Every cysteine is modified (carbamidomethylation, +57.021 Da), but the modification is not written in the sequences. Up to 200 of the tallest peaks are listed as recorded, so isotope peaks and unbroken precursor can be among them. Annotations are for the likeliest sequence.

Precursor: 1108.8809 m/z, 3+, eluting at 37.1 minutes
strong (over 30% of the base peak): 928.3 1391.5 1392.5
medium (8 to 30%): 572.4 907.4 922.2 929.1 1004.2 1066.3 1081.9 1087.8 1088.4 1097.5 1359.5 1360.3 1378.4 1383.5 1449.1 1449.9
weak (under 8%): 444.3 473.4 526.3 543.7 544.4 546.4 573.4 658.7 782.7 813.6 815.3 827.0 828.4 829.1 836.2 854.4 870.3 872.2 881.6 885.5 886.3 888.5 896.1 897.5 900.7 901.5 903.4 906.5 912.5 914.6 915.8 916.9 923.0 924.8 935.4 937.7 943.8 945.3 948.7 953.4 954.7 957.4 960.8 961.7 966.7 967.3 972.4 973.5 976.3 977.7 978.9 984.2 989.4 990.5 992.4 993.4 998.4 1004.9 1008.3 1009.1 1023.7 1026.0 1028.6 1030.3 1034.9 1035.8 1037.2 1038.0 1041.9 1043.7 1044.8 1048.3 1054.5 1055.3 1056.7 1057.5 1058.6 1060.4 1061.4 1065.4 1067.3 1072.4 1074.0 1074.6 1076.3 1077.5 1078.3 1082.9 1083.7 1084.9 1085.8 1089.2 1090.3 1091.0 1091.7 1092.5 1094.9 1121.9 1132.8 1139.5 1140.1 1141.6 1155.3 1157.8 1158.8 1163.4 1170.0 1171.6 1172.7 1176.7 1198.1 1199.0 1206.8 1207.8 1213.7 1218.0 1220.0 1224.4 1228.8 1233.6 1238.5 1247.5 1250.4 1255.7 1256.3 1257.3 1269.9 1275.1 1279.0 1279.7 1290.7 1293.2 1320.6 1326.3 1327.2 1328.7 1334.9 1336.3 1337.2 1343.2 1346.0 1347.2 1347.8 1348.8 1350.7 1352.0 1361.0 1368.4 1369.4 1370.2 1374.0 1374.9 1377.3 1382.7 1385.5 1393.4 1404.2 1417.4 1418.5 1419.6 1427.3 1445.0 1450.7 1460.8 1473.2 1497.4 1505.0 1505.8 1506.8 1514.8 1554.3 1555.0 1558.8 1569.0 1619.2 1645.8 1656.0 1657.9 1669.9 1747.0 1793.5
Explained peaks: 473.4: y4+, 526.3: b5-H2O+, 544.4: b5+, 572.4: y5+, 573.4: y5+ M+1, 914.6: y8+, 922.2: y25-H2O+++ or y25-NH3+++, 928.3: y25+++, 1004.2: y27+++, 1066.3: y29+++ or b11-NH3+, 1391.5: y25++, 1449.1: y26++
Leading candidate: ESVLDPQGSAVQHALHSM(ox)TYNEVQDVRIGK (confidence 90%)
Modifications: oxidation on M18; Monoisotopic mass: 3323.6205 Da; Intensity explained: 28%; Backbone bonds with an ion: 6 of 29; Observed mass: 3323.621 Da; Residues the ladder does not order: E1-V3, P6-E22, V23-D25, R27-K30

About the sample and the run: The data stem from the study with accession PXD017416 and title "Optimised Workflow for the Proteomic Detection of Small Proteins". The sample derives from Bacillus subtilis subsp. subtilis str. 168. Sample conditions: strain: 168 trp+; material: cells (intracellular proteins); extract: Lys-C digest; method: LTQ Orbitrap Elite, CID. The experiment used CID for fragmentation. Fragments were measured at unit resolution, so match them within 0.5 m/z.